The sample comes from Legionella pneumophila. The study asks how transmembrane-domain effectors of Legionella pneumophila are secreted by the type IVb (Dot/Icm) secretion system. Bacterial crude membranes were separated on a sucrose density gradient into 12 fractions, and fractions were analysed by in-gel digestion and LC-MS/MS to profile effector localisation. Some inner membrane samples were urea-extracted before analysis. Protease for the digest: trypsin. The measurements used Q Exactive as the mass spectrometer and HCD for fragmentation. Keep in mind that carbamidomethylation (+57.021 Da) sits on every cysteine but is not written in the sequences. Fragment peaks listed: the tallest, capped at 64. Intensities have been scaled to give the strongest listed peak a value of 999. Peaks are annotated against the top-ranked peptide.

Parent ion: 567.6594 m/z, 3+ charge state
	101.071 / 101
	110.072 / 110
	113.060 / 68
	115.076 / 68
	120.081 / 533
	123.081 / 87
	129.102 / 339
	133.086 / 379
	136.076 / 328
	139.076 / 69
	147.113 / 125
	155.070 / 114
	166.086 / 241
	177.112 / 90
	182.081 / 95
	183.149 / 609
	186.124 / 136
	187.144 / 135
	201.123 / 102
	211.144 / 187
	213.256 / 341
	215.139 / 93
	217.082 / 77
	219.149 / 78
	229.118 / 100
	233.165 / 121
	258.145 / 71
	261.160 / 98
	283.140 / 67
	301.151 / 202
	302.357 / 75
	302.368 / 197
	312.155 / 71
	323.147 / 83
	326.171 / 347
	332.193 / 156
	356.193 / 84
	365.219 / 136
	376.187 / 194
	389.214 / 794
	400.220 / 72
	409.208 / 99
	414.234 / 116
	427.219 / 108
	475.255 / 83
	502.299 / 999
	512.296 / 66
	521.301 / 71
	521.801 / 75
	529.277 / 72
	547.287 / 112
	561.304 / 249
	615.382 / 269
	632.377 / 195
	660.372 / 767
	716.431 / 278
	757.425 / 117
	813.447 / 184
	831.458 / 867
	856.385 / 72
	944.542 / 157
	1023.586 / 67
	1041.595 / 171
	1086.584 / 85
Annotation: [(147.113, "y1 +K"), (332.193, "y3 +GQ"), (389.214, "y4 +G"), (502.299, "y5 +I"), (615.382, "y6 +I"), (716.431, "y7 +T"), (831.458, "y8 +D"), (944.542, "y9 +I"), (1041.595, "y10 +P"), (521.301, "y10^2"), (186.124, "b2 +GK"), (301.151, "b3 +D"), (414.234, "b4 +I"), (561.304, "b5 +F"), (660.372, "b6 +V"), (757.425, "b7 +P"), (1086.584, "b10 +IDT"), (129.102, "y1-H2O"), (258.145, "y2-NH3"), (813.447, "y8-H2O"), (1023.586, "y10-H2O"), (512.296, "y10-H2O^2"), (283.140, "b3-H2O"), (632.377, "a6"), (183.149, "internal PI-CO"), (187.144, "internal TI-CO"), (201.123, "internal DI-CO"), (211.144, "internal PI"), (215.139, "internal TI"), (217.082, "internal DT"), (229.118, "internal DI"), (233.165, "internal IF-CO"), (261.160, "internal IF"), (326.171, "internal PID"), (356.193, "internal IGGQ"), (376.187, "internal DIF"), (427.219, "internal PIDT"), (475.255, "internal DIFV"), (101.071, "immonium Q"), (120.081, "immonium F"), (521.801, "y10^2 isotope")]
Candidate: GKDIFVPIDTIIGGQK
Reliability: 0.99
Mods: none; Formula: C78H129N19O23; Calculated mass: 1699.9509 Da; Precursor mass error: +3.2 ppm; Residues the ladder does not order: G1-K2, G14-Q15